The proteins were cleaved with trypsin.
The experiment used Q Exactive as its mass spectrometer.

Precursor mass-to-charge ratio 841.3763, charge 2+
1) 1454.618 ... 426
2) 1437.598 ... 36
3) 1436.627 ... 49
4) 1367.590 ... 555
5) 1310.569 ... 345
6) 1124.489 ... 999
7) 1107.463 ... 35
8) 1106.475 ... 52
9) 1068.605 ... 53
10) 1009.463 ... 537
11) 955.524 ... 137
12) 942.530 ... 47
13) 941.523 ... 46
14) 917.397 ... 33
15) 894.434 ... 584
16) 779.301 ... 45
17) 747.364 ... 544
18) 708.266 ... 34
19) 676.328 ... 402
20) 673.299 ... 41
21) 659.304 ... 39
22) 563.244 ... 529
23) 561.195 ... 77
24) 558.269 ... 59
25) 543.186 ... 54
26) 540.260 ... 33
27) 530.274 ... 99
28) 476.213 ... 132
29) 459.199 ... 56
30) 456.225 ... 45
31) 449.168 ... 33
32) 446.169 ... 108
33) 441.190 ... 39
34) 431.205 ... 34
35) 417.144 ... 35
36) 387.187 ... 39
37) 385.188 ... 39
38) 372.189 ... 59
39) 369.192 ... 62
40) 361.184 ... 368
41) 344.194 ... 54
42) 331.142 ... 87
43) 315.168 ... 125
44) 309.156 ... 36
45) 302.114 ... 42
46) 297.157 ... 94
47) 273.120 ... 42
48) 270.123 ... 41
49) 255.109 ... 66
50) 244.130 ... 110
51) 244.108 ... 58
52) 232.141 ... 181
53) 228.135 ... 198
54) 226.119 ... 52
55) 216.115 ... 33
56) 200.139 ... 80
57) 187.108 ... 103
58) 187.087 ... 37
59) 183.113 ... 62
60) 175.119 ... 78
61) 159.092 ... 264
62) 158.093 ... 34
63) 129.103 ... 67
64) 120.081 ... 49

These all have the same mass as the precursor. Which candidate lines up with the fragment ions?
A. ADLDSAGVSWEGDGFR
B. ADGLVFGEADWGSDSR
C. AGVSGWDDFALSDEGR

C - AGVSGWDDFALSDEGR.

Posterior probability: 99%
Assignments:
175.12,y1
232.14,y2
361.18,y3
476.21,y4
563.24,y5
676.33,y6
747.36,y7
894.43,y8
1009.46,y9
1124.49,y10
1310.57,y11
1367.59,y12
1454.62,y13
228.14,b3
315.17,b4
372.19,b5
558.27,b6
673.30,b7
158.09,y1-NH3
659.30,y6-NH3
1106.48,y10-H2O
1107.46,y10-NH3
1437.60,y13-NH3
297.16,b4-H2O
540.26,b6-H2O
200.14,a3
344.19,a5
530.27,a6
187.11,int. VS
216.12,int. GW-CO
226.12,int. GVS-H2O
244.11,int. GW
244.13,int. GVS
302.11,int. WD
331.14,int. SGW
387.19,int. ALSD
417.14,int. WDD
446.17,int. SGWD
449.17,int. DDFA
120.08,imm F
159.09,imm W